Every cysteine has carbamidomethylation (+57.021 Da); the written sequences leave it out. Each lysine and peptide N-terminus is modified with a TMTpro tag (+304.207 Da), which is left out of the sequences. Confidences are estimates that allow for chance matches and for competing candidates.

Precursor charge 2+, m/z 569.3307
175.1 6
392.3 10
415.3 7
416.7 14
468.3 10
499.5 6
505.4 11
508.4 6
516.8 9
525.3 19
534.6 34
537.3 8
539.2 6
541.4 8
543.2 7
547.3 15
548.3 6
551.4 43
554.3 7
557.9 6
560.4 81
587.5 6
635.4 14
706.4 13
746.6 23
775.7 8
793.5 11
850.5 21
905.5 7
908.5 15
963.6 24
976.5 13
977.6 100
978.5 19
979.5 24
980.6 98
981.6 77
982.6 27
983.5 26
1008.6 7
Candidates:
1) STAAASGLR, near certain, 99%
Modifications: only the fixed ones; Intensity explained: 25%; Source protein: Probable cytosol aminopeptidase (pepA, A0A291Q6F0); Residues: 7-15; Species: Streptomyces formicae; Order taken from the database: T2-A4
Explained peaks: y1 = 175.1, b1 = 392.3, y4-17 = 415.3, p-18^2+ = 560.4, b4 = 635.4, b5 = 706.4, y8 = 746.6, b6 = 793.5, b7 = 850.5, b8 = 963.6

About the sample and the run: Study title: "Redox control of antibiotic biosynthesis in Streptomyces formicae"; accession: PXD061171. Derived from Streptomyces formicae. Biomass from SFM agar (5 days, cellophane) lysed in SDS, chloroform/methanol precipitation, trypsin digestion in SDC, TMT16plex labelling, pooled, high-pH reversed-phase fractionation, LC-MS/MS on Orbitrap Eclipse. Protein digestion was performed with trypsin. Instrument and fragmentation method: Orbitrap Eclipse, CID. Fragment m/z values are accurate only to about 0.5.